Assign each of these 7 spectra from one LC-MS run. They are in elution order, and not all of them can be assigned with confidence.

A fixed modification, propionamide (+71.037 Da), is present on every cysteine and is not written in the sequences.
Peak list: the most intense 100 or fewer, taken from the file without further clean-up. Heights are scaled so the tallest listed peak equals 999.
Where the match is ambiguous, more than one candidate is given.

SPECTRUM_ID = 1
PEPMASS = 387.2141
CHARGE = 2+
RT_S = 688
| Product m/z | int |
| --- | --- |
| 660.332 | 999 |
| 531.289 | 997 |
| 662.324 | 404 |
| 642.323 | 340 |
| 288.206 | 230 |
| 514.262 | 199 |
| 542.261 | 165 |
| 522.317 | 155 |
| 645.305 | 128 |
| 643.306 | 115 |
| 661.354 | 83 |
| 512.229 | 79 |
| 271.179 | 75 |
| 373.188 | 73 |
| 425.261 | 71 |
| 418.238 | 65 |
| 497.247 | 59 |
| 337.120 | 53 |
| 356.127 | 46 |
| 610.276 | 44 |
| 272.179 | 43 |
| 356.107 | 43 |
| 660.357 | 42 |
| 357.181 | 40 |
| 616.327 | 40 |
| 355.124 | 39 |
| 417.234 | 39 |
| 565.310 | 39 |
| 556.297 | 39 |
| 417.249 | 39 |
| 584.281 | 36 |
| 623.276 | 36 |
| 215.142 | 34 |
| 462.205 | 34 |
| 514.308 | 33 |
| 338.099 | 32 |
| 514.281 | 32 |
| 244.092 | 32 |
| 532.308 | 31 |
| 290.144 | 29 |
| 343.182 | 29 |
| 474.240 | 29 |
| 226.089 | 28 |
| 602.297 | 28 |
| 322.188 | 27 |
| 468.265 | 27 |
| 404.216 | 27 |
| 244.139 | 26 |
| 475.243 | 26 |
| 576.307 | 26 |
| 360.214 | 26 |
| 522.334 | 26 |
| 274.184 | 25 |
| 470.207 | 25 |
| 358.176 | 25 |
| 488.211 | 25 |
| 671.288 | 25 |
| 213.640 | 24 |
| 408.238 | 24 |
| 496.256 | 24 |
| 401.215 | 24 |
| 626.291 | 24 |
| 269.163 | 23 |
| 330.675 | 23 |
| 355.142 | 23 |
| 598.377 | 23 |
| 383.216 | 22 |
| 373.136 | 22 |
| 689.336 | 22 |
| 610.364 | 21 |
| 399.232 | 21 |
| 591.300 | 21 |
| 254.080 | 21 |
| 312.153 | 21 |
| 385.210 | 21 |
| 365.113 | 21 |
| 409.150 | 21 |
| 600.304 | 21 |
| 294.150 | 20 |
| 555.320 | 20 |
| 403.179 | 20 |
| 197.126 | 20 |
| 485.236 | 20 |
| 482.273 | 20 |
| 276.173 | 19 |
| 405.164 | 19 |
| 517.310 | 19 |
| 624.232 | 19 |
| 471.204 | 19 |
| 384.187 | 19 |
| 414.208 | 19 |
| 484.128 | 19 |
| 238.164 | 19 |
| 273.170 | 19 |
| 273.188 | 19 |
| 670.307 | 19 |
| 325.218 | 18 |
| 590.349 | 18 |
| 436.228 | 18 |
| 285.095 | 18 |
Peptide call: none found

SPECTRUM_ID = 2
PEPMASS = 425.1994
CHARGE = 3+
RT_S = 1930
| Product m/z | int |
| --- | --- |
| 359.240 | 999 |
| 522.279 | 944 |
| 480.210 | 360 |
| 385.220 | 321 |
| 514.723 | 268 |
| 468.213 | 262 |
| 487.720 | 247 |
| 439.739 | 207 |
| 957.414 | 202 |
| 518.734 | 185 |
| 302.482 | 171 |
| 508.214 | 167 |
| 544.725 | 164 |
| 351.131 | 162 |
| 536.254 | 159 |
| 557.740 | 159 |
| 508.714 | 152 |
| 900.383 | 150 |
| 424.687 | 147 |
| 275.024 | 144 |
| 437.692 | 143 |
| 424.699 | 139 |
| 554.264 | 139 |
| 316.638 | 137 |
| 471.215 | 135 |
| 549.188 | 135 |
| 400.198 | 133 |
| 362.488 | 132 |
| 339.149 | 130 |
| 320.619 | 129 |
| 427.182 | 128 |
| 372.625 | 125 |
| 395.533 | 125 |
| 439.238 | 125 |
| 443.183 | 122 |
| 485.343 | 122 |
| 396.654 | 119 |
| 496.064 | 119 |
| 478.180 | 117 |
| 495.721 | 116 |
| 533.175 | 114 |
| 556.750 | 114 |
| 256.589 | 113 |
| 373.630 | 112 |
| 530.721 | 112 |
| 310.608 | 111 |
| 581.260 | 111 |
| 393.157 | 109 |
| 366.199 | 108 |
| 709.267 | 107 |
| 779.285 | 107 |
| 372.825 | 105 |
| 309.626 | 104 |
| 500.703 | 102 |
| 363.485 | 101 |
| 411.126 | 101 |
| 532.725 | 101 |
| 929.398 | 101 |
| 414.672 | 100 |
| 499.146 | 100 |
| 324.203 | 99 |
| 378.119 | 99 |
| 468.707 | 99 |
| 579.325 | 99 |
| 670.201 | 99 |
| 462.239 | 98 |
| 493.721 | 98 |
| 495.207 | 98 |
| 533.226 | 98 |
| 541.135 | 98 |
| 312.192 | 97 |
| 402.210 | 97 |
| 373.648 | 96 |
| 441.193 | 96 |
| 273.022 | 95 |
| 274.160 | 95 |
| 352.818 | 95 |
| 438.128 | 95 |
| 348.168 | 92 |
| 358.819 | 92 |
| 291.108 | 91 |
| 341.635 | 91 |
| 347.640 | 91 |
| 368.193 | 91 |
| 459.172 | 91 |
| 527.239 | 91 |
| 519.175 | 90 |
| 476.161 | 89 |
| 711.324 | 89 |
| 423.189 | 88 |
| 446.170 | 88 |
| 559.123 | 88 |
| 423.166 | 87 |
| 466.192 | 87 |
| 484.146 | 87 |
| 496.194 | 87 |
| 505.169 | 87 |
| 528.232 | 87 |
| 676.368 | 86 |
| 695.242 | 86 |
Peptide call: unknown

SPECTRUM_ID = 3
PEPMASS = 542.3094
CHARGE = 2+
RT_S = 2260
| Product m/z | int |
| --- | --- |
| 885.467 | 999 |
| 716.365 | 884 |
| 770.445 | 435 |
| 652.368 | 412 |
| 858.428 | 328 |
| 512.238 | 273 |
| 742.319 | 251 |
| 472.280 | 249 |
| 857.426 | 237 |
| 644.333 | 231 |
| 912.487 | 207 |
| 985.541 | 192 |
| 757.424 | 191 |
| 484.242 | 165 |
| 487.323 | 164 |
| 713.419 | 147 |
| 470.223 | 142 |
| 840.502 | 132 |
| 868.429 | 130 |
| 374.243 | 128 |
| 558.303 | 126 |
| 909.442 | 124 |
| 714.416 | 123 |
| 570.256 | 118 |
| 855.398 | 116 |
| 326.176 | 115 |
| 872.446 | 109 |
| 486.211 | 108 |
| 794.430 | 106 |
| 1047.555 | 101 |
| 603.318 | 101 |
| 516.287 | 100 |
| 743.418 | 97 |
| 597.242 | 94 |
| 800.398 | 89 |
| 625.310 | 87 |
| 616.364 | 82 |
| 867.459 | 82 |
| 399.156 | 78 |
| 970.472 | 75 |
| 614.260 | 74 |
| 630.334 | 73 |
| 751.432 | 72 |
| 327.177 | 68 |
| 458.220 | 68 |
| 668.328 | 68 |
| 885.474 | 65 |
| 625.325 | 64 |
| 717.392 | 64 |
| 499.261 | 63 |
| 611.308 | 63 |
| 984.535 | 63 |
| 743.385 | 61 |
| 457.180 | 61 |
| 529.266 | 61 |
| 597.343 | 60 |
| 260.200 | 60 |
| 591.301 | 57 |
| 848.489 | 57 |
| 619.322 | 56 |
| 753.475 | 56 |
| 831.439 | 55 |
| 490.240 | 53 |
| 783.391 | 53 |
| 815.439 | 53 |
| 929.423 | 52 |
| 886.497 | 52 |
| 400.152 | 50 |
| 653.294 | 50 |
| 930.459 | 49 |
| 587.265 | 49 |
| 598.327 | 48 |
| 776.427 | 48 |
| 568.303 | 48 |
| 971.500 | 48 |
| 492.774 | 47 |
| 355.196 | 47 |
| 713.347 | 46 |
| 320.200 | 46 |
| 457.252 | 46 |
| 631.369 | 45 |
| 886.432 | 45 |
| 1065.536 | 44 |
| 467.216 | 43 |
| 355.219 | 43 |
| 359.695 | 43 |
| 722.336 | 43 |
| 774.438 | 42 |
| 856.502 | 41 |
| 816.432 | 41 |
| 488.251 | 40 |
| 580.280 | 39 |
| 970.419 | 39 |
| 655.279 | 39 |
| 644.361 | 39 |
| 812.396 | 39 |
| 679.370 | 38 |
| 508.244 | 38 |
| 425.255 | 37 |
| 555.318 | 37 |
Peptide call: not identified

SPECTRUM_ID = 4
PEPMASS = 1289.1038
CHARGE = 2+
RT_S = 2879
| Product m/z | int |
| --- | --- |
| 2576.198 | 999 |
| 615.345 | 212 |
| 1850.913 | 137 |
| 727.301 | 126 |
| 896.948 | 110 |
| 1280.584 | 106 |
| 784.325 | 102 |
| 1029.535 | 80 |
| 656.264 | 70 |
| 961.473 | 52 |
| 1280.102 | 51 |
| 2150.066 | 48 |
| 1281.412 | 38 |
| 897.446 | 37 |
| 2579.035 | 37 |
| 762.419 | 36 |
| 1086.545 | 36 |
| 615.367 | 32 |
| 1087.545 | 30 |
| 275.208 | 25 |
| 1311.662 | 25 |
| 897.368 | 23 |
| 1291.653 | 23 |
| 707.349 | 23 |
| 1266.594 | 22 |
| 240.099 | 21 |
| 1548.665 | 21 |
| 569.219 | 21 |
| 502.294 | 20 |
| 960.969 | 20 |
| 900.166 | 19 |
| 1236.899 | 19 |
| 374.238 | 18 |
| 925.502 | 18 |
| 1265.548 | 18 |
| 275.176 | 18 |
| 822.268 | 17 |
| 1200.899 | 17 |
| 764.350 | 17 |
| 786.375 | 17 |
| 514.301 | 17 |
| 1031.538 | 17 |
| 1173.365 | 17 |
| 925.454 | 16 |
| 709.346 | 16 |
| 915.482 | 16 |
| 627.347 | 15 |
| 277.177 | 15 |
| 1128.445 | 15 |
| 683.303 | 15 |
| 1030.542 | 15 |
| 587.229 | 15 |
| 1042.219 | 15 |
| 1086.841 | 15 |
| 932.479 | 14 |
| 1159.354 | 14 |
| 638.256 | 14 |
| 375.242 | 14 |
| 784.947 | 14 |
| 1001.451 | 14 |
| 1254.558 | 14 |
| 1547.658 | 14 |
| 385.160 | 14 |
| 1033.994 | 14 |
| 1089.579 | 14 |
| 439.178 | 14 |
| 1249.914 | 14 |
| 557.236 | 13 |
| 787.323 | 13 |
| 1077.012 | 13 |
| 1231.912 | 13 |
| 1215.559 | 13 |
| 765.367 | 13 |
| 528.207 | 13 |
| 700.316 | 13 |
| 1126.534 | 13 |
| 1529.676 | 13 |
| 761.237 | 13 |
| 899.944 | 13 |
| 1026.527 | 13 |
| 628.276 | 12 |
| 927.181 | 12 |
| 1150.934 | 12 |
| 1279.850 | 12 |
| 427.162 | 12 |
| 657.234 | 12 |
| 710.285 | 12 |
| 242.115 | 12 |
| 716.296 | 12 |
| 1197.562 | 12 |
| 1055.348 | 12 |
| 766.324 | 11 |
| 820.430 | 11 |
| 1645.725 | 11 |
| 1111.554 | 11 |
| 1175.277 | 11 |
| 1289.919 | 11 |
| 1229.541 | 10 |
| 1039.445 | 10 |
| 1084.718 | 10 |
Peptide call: no confident match

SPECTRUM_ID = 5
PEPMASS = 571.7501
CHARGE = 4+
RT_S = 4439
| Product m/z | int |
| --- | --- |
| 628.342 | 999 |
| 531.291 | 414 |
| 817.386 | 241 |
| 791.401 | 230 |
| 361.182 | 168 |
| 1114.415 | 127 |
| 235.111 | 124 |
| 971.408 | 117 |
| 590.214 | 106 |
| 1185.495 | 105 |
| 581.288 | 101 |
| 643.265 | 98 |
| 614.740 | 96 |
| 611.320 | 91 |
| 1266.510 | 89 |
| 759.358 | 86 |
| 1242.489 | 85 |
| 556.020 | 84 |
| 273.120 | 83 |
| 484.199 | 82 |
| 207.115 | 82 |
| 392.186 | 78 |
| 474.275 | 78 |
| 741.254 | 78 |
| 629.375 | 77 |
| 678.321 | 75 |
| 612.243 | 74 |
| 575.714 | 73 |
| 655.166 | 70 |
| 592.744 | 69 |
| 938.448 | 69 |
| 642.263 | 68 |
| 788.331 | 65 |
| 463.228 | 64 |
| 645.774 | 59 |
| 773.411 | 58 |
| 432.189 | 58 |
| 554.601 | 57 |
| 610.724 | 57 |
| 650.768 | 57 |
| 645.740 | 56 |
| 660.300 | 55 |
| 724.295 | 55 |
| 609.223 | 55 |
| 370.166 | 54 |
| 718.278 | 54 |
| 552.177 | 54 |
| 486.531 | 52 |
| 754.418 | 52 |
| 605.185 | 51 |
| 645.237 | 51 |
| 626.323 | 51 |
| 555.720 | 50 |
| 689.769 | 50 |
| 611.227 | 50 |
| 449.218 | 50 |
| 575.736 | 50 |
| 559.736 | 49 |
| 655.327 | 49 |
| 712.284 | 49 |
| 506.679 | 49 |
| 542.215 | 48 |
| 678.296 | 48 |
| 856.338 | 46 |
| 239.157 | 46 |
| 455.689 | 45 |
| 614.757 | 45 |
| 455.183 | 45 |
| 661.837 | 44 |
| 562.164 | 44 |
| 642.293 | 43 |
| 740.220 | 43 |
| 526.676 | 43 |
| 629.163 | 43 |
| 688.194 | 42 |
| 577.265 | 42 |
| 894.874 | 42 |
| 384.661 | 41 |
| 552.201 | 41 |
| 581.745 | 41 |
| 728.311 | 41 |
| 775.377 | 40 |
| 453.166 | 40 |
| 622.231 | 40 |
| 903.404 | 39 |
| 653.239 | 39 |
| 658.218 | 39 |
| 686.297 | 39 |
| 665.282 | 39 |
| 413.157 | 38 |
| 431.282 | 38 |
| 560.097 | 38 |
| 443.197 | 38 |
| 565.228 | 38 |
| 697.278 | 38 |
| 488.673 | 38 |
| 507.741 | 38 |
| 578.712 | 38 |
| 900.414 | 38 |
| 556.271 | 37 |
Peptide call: no peptide assigned

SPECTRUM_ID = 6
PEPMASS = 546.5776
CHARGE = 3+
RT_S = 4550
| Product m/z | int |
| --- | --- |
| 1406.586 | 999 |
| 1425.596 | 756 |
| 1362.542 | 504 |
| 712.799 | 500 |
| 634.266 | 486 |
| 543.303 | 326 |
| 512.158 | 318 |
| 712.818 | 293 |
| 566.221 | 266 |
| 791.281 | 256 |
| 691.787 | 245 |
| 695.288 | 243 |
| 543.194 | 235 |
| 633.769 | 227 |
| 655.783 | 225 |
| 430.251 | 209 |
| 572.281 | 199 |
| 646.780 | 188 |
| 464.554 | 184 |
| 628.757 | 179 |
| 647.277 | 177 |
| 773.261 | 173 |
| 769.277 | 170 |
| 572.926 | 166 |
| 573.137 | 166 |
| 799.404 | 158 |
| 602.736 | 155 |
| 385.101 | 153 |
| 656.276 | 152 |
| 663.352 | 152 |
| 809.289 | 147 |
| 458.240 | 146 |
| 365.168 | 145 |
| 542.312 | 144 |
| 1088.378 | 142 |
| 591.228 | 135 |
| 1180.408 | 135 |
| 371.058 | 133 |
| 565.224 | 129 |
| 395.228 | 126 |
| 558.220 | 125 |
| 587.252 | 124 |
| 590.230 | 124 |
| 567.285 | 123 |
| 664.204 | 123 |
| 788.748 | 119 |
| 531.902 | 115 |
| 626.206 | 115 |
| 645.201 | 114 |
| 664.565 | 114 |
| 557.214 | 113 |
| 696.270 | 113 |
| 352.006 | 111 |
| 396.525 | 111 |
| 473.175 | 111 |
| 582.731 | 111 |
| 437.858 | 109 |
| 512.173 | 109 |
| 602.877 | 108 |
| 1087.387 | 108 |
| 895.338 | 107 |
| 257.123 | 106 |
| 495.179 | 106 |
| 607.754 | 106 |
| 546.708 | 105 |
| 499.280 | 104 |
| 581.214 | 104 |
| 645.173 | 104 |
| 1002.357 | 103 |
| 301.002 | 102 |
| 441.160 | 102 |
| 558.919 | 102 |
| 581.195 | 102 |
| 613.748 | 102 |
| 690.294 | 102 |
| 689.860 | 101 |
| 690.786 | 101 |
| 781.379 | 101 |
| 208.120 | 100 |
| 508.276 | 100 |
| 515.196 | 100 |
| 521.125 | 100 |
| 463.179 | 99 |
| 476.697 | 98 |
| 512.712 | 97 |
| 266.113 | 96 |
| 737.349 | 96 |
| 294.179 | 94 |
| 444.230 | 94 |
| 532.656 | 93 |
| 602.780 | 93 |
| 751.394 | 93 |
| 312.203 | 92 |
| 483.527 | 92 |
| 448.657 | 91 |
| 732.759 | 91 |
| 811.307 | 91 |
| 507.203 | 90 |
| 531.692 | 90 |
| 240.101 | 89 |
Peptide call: unidentified

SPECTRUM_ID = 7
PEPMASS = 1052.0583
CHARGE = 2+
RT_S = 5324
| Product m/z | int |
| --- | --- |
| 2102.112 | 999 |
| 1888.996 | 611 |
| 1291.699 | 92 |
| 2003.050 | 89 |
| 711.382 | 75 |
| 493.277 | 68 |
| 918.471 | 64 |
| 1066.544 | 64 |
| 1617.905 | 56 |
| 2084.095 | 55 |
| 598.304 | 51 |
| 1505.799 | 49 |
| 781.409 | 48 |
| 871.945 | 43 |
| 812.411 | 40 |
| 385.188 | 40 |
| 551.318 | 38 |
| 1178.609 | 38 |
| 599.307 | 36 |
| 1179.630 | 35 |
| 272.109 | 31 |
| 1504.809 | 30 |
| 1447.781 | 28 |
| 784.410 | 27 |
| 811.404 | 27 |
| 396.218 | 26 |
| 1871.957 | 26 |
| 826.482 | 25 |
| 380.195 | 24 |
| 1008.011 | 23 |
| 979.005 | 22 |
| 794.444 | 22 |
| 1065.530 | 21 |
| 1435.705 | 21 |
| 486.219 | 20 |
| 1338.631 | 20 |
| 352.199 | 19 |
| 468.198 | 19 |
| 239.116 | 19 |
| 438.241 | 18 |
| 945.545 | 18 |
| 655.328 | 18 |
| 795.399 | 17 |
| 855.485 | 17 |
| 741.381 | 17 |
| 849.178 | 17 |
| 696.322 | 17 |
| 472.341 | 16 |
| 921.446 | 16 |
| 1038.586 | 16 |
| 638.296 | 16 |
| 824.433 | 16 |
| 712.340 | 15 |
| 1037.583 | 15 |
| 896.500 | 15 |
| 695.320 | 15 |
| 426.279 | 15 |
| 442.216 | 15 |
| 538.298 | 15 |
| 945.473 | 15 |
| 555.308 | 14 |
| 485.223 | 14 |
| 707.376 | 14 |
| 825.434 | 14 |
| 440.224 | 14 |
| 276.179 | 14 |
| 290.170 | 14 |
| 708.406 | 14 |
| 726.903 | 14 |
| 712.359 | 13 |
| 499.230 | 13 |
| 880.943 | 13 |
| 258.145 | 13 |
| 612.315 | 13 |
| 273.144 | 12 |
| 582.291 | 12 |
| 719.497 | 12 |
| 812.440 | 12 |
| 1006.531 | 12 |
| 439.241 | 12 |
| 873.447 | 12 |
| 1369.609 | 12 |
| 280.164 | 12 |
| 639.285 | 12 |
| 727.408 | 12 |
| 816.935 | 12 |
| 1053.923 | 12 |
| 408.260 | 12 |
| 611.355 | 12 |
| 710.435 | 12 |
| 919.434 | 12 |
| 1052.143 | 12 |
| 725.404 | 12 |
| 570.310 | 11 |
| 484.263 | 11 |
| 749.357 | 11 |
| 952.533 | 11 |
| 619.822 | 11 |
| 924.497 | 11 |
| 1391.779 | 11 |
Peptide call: no reliable match

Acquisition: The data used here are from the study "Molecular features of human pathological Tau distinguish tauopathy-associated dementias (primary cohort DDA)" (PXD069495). The sample was taken from Homo sapiens. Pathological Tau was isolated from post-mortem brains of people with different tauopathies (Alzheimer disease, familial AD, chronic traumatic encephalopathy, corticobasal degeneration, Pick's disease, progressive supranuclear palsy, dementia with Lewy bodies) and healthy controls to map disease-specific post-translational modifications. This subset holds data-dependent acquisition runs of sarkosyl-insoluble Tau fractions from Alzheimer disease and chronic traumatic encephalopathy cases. Recorded for this sample: material: cerebral cortex; clinical group: Alzheimer disease; extract: sarkosyl-insoluble fraction. Proteolysis was carried out with trypsin. Acquired on timsTOF Pro.